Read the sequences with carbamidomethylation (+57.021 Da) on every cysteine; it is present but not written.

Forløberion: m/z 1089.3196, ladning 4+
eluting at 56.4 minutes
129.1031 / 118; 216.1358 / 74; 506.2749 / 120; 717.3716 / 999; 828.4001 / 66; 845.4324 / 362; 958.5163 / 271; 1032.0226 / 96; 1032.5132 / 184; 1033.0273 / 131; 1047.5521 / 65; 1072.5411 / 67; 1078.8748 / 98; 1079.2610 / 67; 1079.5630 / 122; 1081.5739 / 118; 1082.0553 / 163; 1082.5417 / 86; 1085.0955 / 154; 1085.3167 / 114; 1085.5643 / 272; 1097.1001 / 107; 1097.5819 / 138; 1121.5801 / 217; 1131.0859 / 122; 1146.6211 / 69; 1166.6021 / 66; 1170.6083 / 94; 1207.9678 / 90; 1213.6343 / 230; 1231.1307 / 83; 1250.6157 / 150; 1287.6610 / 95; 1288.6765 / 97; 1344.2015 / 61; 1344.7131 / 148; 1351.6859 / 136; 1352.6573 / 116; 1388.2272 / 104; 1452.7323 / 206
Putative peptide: LDDEFLDMERKIDVTNKVVAEILSKTTEYLQPNPAYR
Match confidence: probable, 90%
Modified residues: none
Elemental formula: C193H309N49O63S
Precursor mass error: +6.7 ppm
Cleavages seen: 16 of 36
From protein: Endophilin-A3 (SH3GL3, Q99963)
Position in protein: 29-65
Protein's organism: Homo sapiens
Observed mass: 4353.249 Da
Order not shown by the fragments: L1-L6, D7-K17, S24-K25, P32-N33, P34-R37
Ion assignments: 216.1358 -> internal SK; 506.2749 -> y4; 717.3716 -> y6; 828.4001 -> y7-NH3; 845.4324 -> y7; 958.5163 -> y8; 1032.0226 -> b17++; 1047.5521 -> y18++; 1072.5411 -> b18-H2O++; 1097.1001 -> y19++; 1121.5801 -> y9; 1131.0859 -> b19++; 1146.6211 -> y20++; 1166.6021 -> b20++; 1170.6083 -> b30+++; 1207.9678 -> y31+++; 1231.1307 -> b21++; 1250.6157 -> y10; 1287.6610 -> b22++; 1344.2015 -> b23++; 1344.7131 -> b23++ isotope; 1351.6859 -> y11; 1452.7323 -> y12

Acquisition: Organism(s): Homo sapiens. Enzyme used for proteolysis: trypsin. Fragmentation | HCD.